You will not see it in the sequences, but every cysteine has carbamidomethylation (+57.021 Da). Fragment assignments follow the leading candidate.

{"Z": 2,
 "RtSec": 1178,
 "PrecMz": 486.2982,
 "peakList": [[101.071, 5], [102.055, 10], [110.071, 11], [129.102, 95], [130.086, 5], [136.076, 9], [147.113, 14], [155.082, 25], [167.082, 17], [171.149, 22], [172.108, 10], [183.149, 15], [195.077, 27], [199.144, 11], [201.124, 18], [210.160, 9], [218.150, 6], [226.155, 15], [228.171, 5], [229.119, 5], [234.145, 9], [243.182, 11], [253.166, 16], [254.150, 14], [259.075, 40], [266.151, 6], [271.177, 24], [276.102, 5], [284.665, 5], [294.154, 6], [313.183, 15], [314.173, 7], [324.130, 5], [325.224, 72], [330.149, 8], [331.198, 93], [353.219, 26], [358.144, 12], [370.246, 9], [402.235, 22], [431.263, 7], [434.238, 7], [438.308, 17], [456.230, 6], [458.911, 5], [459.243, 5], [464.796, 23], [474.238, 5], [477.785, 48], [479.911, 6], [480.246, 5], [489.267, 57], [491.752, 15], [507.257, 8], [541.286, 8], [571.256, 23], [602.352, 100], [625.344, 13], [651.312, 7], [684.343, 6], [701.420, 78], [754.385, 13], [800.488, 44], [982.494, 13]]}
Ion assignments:
129.102	y1-H2O
130.086	y1-NH3
147.113	y1
171.149	VV-CO internal
172.108	b1
199.144	VV internal
201.124	IS internal
234.145	y2
243.182	a2
253.166	b2-H2O
254.150	b2-NH3
271.177	b2
314.173	y3-NH3
331.198	y3
353.219	b3-NH3
370.246	b3
402.235	y4
477.785	p-NH3(2+)
489.267	y5
602.352	y6
701.420	y7
800.488	y8
Interpretation: [+43.0058]-KVVISAPSK
Confidence: strong
Modifications: carbamylation on the N-terminus | Elemental formula: C43H78N12O13 | Theoretical neutral mass: 970.5811 Da | Mass error: +0.7 ppm | Intensity explained: 58% | Bond coverage: 8 of 8 | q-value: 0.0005 | Observed mass: 970.582 Da | Order not fixed by the main ion series: none

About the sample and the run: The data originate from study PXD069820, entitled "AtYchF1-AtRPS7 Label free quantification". The sample comes from Arabidopsis thaliana. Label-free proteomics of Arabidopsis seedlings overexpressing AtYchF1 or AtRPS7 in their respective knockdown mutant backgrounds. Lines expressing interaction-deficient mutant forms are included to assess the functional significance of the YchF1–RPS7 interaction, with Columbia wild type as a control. The proteins were cleaved with trypsin. Tandem mass spectra were obtained on Orbitrap Fusion Lumos by means of HCD fragmentation.